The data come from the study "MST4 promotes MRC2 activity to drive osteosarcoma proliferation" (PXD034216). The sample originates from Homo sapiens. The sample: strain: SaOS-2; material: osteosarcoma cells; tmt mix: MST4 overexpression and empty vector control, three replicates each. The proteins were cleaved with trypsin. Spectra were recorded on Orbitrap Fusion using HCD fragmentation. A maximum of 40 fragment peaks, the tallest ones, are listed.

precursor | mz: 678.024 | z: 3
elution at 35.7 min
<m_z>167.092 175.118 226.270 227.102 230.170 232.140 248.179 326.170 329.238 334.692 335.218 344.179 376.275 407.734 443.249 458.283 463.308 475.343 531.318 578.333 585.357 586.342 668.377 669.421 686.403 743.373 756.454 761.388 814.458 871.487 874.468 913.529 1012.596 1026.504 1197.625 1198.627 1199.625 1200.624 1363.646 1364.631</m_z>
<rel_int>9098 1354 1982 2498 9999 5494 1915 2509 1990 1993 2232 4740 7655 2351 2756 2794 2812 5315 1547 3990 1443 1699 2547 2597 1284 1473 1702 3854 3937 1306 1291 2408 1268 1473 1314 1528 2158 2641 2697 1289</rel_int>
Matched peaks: whole tag = 230.170, y3++ = 335.218, y1 = 376.275, b2 = 458.283, y2 = 475.343, y3 = 669.421, b5-H2O = 743.373, b5 = 761.388, y5 = 871.487, b6 = 874.468, b11 = 1363.646
Top candidate: (tmt)-IDESSLTGESDH(cam)VK(tmt) - fairly confident
Modified residues: a TMT 6/10/11-plex tag on the N-terminus, carbamidomethylation on H12 and a TMT 6/10/11-plex tag on K14
Molecular formula: C80[13C]8H144N20[15N]2O32
Calculated monoisotopic mass: 2031.0526 Da
Intensity explained: 36%
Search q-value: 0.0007
Stretches of unproven order: I1-D2, E3-S5, T7-E9, S10-D11